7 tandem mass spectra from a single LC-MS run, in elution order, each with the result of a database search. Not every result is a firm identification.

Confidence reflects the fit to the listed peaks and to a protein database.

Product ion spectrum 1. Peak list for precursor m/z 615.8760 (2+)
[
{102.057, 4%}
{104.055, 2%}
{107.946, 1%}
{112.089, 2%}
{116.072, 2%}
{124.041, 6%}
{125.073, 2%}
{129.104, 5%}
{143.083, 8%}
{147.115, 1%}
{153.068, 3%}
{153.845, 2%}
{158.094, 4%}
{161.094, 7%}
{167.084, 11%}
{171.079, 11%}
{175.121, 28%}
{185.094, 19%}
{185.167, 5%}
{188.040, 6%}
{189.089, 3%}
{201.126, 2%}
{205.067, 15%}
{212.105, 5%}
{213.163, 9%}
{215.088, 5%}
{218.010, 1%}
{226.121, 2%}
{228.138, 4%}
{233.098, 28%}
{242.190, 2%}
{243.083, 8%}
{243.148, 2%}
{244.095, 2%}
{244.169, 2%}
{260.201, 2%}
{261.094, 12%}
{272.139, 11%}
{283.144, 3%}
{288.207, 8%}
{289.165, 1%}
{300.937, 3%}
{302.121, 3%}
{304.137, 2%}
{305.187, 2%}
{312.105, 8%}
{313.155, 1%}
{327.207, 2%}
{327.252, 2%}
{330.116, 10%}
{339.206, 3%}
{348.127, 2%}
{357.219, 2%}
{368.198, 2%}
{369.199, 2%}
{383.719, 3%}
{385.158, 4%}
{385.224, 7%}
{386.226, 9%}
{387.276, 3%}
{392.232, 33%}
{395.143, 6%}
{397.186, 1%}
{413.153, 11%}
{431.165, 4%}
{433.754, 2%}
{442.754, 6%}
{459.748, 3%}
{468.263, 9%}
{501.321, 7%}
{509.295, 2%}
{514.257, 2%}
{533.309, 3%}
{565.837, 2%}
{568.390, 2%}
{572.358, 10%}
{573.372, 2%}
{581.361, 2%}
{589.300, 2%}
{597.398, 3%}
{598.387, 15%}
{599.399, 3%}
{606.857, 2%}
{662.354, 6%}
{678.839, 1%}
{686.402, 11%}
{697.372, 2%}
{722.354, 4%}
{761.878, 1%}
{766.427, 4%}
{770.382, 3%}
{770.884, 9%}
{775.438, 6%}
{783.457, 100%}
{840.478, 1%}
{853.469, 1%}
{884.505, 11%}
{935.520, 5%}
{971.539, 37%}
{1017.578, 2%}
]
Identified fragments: y1+ +R 175.12 | y5+ 533.31 | y6+ +E 662.35 | y7+ +L 775.44 | y9+ +NK 1017.58 | y9++ 509.30 | y10++ +L 565.84 | b2+ +VL 213.16 | b3+ +N 327.21 | b5+ +KL 568.39 | y1-NH3+ 158.09 | a2+ 185.17 | parent-NH3++ 606.86 | immonium E 102.06 | immonium R-NH3 112.09
Leading candidate: VLNKLEGITSR at M+1 (prob. 80%) or other (prob. 20%)

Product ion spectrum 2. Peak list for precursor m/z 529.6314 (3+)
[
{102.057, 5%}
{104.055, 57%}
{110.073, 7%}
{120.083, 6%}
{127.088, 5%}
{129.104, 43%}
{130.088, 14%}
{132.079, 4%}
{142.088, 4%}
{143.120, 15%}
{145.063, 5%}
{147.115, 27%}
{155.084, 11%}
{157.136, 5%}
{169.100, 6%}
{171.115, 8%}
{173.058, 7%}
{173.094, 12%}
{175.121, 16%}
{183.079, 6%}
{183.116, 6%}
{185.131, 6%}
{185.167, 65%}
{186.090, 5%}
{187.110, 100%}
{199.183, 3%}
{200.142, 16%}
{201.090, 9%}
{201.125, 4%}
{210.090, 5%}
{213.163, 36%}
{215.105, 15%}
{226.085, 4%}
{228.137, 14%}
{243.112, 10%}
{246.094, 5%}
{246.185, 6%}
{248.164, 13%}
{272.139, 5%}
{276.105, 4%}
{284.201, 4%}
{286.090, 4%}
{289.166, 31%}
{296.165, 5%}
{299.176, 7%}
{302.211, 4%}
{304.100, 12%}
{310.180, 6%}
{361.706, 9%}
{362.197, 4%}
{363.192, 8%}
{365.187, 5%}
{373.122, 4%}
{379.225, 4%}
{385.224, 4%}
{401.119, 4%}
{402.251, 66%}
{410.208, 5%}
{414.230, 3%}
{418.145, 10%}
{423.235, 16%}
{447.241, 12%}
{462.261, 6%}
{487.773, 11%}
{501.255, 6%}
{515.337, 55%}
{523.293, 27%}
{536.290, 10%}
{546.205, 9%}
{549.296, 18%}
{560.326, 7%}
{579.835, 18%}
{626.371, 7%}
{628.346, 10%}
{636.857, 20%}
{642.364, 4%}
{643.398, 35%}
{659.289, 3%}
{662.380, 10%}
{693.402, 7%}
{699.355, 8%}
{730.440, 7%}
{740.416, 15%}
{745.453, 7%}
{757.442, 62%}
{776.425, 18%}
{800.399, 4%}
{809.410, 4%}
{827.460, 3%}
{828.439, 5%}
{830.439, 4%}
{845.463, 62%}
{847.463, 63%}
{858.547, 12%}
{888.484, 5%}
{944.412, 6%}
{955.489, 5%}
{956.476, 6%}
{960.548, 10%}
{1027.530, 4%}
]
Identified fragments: y1+ +K 147.12 | y2+ +V 246.19 | y8++ 487.77 | y9++ +A 523.29 | y10++ +L 579.84 | y11++ +N 636.86 | y12++ +L 693.40 | b2+ +EA 201.09 | y1-H2O+ 129.10 | y1-NH3+ 130.09 | y11-NH3++ 628.35 | b2-H2O+ 183.08 | b3-H2O+ 296.17 | b4-H2O+ 410.21 | a1+ 102.06 | a2+ 173.09
Leading candidate: EALNLATNRDELVK at M+1 (prob. 90%)
Molecular formula: C67H116N20O24; Share of listed intensity explained: 16%; Bond coverage: 7 of 13

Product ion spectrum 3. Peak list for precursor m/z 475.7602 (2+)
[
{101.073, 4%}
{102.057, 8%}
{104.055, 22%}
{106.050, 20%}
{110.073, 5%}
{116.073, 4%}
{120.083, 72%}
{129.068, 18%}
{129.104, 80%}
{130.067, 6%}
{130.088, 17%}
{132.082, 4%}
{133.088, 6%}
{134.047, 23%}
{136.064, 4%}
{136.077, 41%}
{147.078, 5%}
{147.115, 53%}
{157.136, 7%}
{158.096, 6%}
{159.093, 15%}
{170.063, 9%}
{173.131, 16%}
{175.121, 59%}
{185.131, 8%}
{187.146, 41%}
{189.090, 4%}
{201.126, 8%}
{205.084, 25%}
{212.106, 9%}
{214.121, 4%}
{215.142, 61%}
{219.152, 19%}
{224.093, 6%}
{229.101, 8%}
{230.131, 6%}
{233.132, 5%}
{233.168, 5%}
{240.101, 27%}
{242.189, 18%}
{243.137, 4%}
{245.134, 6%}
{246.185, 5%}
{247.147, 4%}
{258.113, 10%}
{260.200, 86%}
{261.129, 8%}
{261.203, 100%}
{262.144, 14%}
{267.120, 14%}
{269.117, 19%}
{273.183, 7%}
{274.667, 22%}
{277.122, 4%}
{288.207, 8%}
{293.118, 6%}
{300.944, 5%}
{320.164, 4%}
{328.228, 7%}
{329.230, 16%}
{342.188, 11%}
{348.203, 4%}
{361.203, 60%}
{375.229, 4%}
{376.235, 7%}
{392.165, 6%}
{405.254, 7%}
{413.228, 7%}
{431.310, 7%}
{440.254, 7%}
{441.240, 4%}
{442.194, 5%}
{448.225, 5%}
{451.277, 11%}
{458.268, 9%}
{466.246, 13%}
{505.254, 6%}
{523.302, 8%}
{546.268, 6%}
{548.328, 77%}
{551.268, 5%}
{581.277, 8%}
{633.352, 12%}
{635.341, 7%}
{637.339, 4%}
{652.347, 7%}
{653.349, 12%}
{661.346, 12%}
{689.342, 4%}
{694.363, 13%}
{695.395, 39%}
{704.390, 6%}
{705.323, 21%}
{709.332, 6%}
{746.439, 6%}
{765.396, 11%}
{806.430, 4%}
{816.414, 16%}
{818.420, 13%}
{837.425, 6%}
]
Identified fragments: y1+ +D 134.05 | y2+ +A 205.08 | y5+ +PML 546.27 | y6+ +Y 709.33 | y7+ +K 837.43 | b2+ +IK 242.19 | b3+ +Y 405.25 | b5+ +PM 633.35 | b6+ +L 746.44 | immonium M 104.06 | immonium Y 136.08
Leading candidate: IKYPMLAD (prob. 75%) or other (prob. 25%)

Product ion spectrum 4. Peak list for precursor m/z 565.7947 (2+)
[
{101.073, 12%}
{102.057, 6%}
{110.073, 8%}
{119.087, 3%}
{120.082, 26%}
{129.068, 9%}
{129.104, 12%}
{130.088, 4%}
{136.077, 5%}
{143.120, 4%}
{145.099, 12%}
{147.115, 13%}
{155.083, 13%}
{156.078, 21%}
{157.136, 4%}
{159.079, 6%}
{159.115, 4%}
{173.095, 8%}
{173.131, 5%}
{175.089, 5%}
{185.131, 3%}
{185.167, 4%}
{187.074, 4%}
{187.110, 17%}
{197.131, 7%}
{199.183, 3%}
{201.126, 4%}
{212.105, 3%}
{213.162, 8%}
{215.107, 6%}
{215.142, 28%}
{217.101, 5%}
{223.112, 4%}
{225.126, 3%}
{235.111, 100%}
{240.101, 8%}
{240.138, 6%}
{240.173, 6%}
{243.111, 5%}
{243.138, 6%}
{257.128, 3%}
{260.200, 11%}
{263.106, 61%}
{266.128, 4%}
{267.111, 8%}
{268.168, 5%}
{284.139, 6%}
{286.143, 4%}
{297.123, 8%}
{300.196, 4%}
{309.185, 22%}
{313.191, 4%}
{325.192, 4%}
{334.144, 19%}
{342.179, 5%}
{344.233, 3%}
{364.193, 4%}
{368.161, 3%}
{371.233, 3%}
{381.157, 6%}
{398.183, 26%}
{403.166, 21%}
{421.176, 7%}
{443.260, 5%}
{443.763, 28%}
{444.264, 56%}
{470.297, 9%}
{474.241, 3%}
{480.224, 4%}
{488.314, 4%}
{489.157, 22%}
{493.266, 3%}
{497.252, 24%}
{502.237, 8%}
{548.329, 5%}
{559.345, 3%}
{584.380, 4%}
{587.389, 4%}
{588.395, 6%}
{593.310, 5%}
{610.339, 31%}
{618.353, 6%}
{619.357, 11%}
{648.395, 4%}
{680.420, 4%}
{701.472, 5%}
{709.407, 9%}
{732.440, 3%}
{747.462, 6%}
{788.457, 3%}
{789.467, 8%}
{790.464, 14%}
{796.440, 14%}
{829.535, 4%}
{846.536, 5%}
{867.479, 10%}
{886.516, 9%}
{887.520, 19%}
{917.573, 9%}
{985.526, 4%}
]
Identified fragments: y1+ +H 156.08 | y2+ +Q 284.14 | y3+ +N 398.18 | y4+ +V 497.25 | y5+ +I 610.34 | y6+ +V 709.41 | y7+ +S 796.44 | y8+ +A 867.48 | b2+ +DF 263.11 | b3+ +A 334.14 | b4+ +S 421.18 | y2-H2O+ 266.13 | y2-NH3+ 267.11 | y3-NH3+ 381.16 | y4-NH3+ 480.22 | y5-NH3+ 593.31 | b4-H2O+ 403.17 | b5-H2O+ 502.24 | a2+ 235.11 | internal-AS 159.08 | internal-SV-CO 159.12 | internal-VI-CO 185.17 | internal-SV 187.11 | internal-VI 213.16 | internal-NQ 243.11 | internal-SVI 300.20 | internal-VNQ 342.18 | internal-ASVI 371.23 | immonium Q 101.07 | immonium H 110.07 | immonium F 120.08
Leading candidate: DFASVIVNQH at M+1 (prob. 99%)
Molecular formula: C50H76N14O16; Share of listed intensity explained: 47%; Bond coverage: 8 of 9

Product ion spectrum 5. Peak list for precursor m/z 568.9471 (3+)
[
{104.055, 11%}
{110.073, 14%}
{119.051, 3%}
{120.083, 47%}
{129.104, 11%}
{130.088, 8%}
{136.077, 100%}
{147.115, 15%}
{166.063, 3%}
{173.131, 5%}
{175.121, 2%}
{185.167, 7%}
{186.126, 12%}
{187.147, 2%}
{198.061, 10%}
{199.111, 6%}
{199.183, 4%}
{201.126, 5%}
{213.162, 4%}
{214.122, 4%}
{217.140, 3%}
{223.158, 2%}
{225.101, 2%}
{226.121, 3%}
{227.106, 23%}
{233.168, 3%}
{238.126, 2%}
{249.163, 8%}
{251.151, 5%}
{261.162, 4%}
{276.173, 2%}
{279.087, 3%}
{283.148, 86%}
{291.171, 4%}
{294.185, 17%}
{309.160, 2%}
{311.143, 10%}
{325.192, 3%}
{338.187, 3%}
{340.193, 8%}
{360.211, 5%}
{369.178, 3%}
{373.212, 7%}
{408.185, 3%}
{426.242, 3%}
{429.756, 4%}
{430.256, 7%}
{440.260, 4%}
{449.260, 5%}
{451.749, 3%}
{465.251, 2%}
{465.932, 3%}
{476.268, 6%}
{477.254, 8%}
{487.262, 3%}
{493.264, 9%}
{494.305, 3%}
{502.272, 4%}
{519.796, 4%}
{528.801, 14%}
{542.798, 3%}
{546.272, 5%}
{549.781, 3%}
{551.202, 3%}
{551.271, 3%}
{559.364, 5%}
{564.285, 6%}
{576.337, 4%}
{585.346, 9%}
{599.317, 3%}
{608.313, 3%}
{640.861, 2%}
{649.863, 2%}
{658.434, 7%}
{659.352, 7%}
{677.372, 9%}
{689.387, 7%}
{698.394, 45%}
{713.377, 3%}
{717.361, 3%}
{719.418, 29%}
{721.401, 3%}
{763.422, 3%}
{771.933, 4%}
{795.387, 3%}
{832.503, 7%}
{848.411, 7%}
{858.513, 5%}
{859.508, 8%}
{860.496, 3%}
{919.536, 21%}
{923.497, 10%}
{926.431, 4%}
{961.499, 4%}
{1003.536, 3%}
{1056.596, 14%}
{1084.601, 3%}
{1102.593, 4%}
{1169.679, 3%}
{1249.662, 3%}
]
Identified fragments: y1+ +K 147.12 | y3+ +PE 373.21 | y4+ +N 487.26 | y6+ +VM 717.36 | y7+ +M 848.41 | y8+ +L 961.50 | y9++ +H 549.78 | y10++ +V 599.32 | y12++ +LD 713.38 | b2+ +MM[Oxidation] 279.09 | y1-H2O+ 129.10 | y1-NH3+ 130.09 | immonium M 104.06 | immonium H 110.07
Leading candidate: MM[Oxidation]LDVHLMVMNPEK at M+1 (prob. 75%) or M[Oxidation]MLDVHLMVMNPEK at M+1 (prob. 15%)
Too few site-determining ions to place the modification firmly.
Protein match: Ribulose-phosphate 3-epimerase (rpe, A0A9Q3SYJ6)

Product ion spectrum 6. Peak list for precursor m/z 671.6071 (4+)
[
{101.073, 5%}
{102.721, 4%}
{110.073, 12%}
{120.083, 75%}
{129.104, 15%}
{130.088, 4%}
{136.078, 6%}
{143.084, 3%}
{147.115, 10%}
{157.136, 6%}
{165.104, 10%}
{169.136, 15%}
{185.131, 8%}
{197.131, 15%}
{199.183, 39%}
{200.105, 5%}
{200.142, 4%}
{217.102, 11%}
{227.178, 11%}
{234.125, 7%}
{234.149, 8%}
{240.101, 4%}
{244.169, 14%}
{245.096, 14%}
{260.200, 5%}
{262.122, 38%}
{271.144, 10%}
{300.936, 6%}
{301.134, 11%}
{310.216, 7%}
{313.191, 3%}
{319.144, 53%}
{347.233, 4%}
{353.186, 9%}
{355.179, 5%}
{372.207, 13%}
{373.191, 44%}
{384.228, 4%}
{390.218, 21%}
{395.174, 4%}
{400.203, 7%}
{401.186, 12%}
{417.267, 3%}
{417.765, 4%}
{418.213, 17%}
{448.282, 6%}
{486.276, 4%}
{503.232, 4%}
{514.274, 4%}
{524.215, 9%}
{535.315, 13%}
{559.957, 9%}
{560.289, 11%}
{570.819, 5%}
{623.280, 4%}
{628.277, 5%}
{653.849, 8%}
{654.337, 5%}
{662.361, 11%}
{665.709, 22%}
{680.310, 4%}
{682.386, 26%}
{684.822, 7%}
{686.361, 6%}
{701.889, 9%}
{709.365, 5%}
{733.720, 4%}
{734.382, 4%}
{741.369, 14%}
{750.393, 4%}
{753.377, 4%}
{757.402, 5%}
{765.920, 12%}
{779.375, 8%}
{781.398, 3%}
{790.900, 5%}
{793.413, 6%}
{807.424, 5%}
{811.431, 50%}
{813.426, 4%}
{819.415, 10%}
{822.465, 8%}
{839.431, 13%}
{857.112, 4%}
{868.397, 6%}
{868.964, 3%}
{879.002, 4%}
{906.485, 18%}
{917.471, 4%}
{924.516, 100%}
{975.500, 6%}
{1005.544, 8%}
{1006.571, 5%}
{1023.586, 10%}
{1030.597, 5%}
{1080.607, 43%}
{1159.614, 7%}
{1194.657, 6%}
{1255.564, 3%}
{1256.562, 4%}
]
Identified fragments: y1+ +K 147.12 | y2+ +P 244.17 | y6+ 753.38 | y7+ +D 868.40 | y8++ +H 503.23 | y10+ +SY 1255.56 | y10++ 628.28 | y11++ +L 684.82 | y12++ +I 741.37 | y13++ +V 790.90 | y14++ +P 839.43 | y14+++ 559.96 | y16++ +GV 917.47 | y19+++ +HEV 733.72 | y20+++ +A 757.40 | y22+++ +DA 819.42 | y23+++ +I 857.11 | b2+ +II 227.18 | b7+ 750.39 | b9+ +VG 906.49 | b10+ +V 1005.54 | y1-H2O+ 129.10 | y1-NH3+ 130.09 | y12-CH4SO++ 709.37 | a2+ 199.18 | internal-PVI 310.22 | internal-DAAH 395.17 | immonium H 110.07 | immonium F 120.08 | immonium Y 136.08 | y14+++ isotope 560.29 | y10+ isotope 1256.56
Leading candidate: IIDAAHEVGVPVILSYHDFNM[Oxidation]TPK at M+1 (prob. 99%)
Molecular formula: C122H188N30O36S; Share of listed intensity explained: 30%; Bond coverage: 17 of 23

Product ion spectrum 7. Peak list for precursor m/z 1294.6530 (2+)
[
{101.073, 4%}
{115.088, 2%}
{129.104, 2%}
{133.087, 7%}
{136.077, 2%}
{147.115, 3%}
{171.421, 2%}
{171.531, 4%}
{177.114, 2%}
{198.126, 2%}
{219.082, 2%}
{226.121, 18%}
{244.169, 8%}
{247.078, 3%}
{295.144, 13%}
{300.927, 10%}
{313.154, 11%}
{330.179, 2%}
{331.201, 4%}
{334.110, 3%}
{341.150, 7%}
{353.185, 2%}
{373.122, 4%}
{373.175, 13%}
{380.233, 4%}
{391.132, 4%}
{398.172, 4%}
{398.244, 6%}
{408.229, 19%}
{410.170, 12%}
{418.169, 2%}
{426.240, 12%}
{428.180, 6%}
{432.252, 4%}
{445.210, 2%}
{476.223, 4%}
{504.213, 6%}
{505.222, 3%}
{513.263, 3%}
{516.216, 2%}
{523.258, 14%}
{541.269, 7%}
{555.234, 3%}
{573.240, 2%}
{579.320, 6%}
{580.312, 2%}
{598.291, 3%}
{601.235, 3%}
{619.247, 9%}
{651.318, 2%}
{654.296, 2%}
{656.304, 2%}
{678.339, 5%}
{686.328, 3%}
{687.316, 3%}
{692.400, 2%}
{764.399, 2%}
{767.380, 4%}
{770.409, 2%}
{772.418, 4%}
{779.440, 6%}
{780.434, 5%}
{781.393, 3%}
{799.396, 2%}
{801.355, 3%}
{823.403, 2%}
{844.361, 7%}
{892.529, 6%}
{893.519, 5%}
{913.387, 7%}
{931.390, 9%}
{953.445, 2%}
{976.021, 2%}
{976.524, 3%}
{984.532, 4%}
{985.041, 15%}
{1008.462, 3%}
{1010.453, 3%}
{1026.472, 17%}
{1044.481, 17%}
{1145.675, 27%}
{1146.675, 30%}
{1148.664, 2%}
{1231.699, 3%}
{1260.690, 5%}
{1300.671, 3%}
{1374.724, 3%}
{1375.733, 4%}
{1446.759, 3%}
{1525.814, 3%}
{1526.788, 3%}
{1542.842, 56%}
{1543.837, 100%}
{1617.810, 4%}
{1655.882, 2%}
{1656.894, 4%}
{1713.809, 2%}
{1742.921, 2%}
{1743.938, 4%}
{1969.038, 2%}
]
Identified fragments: y1+ +K 147.12 | y2+ +P 244.17 | y3+ +S 331.20 | y4+ +T 432.25 | y5+ +F 579.32 | y6+ +L 692.40 | y7+ +S 779.44 | y8+ +L 892.53 | y11+ +PGV 1145.68 | y12+ +D 1260.69 | y13+ +N[Deamidated] 1375.73 | y14+ +A 1446.76 | y15+ +P 1543.84 | y15++ 772.42 | y16+ +I 1656.89 | y17+ +S 1743.94 | y19+ +PQ 1969.04 | y19++ 985.04 | b2+ +DM 247.08 | b3+ +S 334.11 | b4+ +G 391.13 | b5+ +I 504.21 | b6+ +D 619.25 | b8+ +PQ 844.36 | b9+ +S 931.39 | b10+ +I 1044.48 | y1-H2O+ 129.10 | y15-H2O+ 1525.81 | y15-NH3+ 1526.79 | y19-H2O++ 976.02 | y19-NH3++ 976.52 | b4-H2O+ 373.12 | b6-H2O+ 601.24 | b9-H2O+ 913.39 | b10-H2O+ 1026.47 | a2+ 219.08 | a5+ 476.22 | internal-PQS-H2O 295.14 | internal-PQS 313.15 | internal-DPQ 341.15 | internal-SGID 373.18 | internal-PQSI 426.24 | internal-DPQS 428.18 | immonium Q 101.07 | y11+ isotope 1146.68
Leading candidate: DMSGIDPQSIPAN[Deamidated]DPGVLSLFTSPK at M+1 (prob. 90%)
Molecular formula: C113H179N27O40S; Share of listed intensity explained: 60%; Bond coverage: 20 of 24

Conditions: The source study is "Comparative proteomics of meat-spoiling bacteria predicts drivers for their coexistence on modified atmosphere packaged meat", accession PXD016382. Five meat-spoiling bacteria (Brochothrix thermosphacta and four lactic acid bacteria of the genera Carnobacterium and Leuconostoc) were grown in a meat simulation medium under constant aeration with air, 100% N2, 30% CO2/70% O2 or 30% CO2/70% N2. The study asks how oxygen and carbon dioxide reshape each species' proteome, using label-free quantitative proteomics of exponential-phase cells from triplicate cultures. Conditions of this sample: material: bacterial cells; medium: meat simulation medium; time: exponential growth phase. Proteins were subjected to digestion with trypsin. MS/MS on Q Exactive HF-X, fragmentation by HCD.